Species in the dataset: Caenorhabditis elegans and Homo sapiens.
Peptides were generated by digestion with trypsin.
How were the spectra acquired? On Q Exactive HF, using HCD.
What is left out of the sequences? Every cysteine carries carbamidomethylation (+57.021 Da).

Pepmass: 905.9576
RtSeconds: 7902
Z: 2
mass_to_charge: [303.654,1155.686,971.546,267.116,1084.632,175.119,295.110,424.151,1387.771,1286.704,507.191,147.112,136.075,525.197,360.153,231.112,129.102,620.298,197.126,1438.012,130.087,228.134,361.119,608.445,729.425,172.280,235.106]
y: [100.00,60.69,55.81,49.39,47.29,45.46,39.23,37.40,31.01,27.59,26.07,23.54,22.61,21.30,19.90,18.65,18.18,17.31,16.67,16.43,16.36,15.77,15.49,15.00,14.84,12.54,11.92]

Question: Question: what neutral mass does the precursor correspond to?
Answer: Computed: 1809.901 Da. Method: (m/z − 1.00728) × 2.

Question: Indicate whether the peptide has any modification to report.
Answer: Yes. Present: oxidation on M1.

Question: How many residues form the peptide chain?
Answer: It has 15 residues.

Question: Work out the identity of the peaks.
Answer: 175.12 is y(1); 231.11 is b(2)-CH4SO; 267.12 is a(2); 295.11 is b(2); 360.15 is b(3)-CH4SO; 424.15 is b(3); 507.19 is b(4)-H2O; 525.20 is b(4); 729.43 is y(6); 971.55 is y(8); 1084.63 is y(9); 1155.69 is y(10); 1286.70 is y(11); 1387.77 is y(12)

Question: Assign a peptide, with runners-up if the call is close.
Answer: M[Oxidation]FETMAIEIEQLLAR, high

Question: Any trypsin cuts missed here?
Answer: No missed cleavages.

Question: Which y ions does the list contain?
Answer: y1, y6, y8, y9, y10, y11 and y12.

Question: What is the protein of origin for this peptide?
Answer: Golgi SNAP receptor complex member 1 (GOSR1, O95249, Homo sapiens), residues 66 to 80.